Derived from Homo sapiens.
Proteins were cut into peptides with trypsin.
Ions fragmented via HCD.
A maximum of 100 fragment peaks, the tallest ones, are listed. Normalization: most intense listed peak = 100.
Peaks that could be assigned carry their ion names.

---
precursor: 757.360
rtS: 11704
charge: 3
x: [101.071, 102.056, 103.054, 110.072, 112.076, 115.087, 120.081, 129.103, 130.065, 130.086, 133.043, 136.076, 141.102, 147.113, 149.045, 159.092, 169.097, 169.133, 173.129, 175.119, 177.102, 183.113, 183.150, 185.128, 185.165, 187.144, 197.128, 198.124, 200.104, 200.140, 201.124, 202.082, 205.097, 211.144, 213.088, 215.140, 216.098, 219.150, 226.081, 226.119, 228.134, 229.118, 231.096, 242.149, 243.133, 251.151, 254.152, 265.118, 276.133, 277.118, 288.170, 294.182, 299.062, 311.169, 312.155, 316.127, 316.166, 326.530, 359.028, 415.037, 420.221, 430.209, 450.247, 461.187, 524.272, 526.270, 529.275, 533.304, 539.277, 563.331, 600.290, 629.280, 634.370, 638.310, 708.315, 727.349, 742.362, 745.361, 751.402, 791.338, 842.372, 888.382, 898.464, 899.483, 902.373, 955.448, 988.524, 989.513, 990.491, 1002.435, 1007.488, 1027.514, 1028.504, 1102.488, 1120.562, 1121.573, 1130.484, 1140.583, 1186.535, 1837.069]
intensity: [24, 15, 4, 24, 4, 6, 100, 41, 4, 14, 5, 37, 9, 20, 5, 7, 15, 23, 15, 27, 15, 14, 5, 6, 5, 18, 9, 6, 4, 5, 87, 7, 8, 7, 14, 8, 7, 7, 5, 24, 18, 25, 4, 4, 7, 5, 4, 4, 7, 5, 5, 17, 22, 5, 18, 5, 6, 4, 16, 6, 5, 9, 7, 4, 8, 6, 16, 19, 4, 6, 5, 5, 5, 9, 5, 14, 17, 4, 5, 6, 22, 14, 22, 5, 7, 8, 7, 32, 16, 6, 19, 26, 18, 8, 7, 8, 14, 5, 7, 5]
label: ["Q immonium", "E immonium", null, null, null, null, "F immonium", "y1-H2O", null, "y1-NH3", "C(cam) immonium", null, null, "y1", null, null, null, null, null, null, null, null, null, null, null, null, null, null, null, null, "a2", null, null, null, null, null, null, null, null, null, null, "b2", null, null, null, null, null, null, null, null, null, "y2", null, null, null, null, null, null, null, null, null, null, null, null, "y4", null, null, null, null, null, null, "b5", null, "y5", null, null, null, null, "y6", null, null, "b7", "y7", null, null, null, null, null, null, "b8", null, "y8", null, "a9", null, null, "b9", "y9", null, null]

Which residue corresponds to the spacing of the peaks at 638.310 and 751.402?
It works out to 113.092, which fits leucine or isoleucine (L/I) (residue mass 113.084).

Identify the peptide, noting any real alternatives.
DLEDRVC(+57.02)NQIEFLNTEFK (prob. 0.99)